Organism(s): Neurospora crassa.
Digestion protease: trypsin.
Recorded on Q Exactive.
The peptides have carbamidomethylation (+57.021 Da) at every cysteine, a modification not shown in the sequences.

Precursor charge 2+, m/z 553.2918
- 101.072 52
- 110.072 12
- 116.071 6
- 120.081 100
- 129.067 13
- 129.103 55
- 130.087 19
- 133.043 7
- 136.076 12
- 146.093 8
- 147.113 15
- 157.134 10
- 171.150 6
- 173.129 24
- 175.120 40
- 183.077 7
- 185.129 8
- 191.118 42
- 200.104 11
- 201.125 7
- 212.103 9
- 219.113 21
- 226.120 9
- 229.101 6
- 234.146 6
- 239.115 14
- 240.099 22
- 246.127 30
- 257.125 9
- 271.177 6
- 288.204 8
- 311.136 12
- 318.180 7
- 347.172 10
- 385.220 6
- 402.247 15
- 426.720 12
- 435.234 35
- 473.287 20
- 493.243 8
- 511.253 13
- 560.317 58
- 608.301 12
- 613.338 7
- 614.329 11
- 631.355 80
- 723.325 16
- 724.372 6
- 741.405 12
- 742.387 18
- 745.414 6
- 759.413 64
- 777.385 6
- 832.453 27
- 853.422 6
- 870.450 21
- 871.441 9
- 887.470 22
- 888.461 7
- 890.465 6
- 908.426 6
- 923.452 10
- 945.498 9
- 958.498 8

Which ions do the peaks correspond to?
101.072 imm Q; 120.081 imm F; 175.120 y1+; 191.118 a2+; 200.104 internal AQ; 219.113 b2+; 257.125 internal QQ; 271.177 y2-NH3+; 288.204 y2+; 347.172 b3+; 385.220 y3-NH3+; 402.247 y3+; 435.234 y8-H2O++; 473.287 y4+; 560.317 y5+; 613.338 y6-H2O+; 614.329 y6-NH3+; 631.355 y6+; 741.405 y7-H2O+; 742.387 y7-NH3+; 759.413 y7+; 870.450 y8-NH3+; 887.470 y8+

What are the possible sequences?
FAQQASANLR
Assignment confidence: 0.99
Competing matches: n/a